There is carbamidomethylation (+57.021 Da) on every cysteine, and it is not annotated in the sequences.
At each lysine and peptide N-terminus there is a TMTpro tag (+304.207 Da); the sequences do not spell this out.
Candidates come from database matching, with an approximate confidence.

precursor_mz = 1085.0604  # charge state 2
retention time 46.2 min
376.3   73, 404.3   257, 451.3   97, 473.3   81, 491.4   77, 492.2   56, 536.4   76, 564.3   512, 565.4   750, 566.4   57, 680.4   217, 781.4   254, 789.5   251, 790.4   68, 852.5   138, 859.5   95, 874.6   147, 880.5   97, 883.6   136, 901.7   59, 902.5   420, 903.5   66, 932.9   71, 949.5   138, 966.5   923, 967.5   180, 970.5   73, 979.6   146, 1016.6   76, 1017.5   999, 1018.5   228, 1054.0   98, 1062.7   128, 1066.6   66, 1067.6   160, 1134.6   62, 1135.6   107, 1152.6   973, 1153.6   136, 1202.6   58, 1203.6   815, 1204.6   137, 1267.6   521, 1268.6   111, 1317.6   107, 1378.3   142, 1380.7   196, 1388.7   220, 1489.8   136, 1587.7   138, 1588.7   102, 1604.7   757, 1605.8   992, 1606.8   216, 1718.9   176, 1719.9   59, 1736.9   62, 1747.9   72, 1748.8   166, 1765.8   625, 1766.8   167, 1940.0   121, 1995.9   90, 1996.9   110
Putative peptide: VCPQIDADNATDNK
Confidence in the match: 99%
Chemical formula: C78[13C]14H151N21[15N]4O32S; Error: +1.6 ppm; Cleavages seen: 11 of 13; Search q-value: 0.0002; Organism: Homo sapiens; Measured neutral mass: 2168.106 Da; Order taken from the database: P3-Q4, A7-D8
Marked peaks:
376.3   73 a1, 404.3   257 b1, 451.3   97 y1, 473.3   81 unknown, 491.4   77 unknown, 492.2   56 unknown, 536.4   76 a2, 564.3   512 b2, 565.4   750 y2, 566.4   57 y2 isotope, 680.4   217 y3, 781.4   254 y4, 789.5   251 b4, 790.4   68 b4 isotope, 852.5   138 y5, 859.5   95 unknown, 874.6   147 a5, 880.5   97 unknown, 883.6   136 y13^2+, 901.7   59 unknown, 902.5   420 b5, 903.5   66 b5 isotope, 932.9   71 unknown, 949.5   138 y6-NH3, 966.5   923 y6, 967.5   180 y6 isotope, 970.5   73 unknown, 979.6   146 unknown, 1016.6   76 unknown, 1017.5   999 b6, 1018.5   228 b6 isotope, 1054.0   98 unknown, 1062.7   128 unknown, 1066.6   66 unknown, 1067.6   160 unknown, 1134.6   62 y8-H2O, 1135.6   107 y8-NH3, 1152.6   973 y8, 1153.6   136 y8 isotope, 1202.6   58 unknown, 1203.6   815 b8, 1204.6   137 b8 isotope, 1267.6   521 y9, 1268.6   111 y9 isotope, 1317.6   107 b9, 1378.3   142 unknown, 1380.7   196 y10, 1388.7   220 b10, 1489.8   136 b11, 1587.7   138 b12-NH3, 1588.7   102 b12-NH3 isotope, 1604.7   757 b12, 1605.8   992 y12, 1606.8   216 y12 isotope, 1718.9   176 b13, 1719.9   59 b13 isotope, 1736.9   62 unknown, 1747.9   72 y13-H2O, 1748.8   166 y13-NH3, 1765.8   625 y13, 1766.8   167 y13 isotope, 1940.0   121 unknown, 1995.9   90 unknown, 1996.9   110 unknown

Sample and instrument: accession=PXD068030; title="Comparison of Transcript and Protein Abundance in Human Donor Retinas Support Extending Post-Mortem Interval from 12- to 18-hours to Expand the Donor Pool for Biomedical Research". Taxonomy: Homo sapiens. Recorded for this sample: material: retina (macular punch inferior to fovea); mixed in multiplex: post-mortem interval 12 h and 18 h, 7 donors; fraction: high pH fraction 21% acetonitrile. Digestion of the proteins employed trypsin. How were the spectra acquired? On Orbitrap Eclipse, using CID. MS2 resolution: low (0.5 m/z tolerance).